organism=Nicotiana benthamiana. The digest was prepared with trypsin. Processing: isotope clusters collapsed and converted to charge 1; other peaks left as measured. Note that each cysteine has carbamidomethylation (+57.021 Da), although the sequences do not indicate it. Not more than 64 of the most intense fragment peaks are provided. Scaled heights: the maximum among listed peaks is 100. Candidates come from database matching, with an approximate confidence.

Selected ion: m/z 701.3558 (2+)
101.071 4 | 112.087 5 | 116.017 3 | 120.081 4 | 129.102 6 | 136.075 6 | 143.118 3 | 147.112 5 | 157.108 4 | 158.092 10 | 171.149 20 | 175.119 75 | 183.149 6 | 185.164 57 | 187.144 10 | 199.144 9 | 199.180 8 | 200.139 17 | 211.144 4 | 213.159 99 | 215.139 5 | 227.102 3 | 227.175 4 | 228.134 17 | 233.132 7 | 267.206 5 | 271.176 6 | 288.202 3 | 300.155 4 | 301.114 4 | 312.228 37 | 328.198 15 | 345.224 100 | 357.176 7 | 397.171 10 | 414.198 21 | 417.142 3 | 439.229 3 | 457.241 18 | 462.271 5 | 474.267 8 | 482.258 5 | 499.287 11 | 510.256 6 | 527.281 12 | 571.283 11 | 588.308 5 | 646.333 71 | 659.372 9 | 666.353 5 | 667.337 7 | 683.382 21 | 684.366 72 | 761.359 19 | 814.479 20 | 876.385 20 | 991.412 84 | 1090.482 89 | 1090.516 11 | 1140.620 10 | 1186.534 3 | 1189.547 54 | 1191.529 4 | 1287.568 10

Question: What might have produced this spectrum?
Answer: VLVVDDDPTCLR
Est. probability: 0.99

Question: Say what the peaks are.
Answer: 175.119 y1; 288.202 y2; 646.333 y5; 761.359 y6; 876.385 y7; 991.412 y8; 1090.482 y9; 1189.547 y10; 213.159 b2; 312.228 b3; 157.108 y1-H2O; 158.092 y1-NH3; 271.176 y2-NH3; 185.164 a2; 171.149 internal VV-CO; 199.144 internal VV; 112.087 Imm-R-NH3

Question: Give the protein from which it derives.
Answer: Two-component response regulator (LOC104219402, A0A1U7VK29, Nicotiana sylvestris), residues 35 to 46; it is shared, with other genes numbering 4.

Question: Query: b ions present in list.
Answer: b2 and b3.

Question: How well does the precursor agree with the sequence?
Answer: theoretical_mz=701.3558; error=+0.1 ppm.

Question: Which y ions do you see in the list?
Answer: y1, y2, y5, y6, y7, y8, y9 and y10.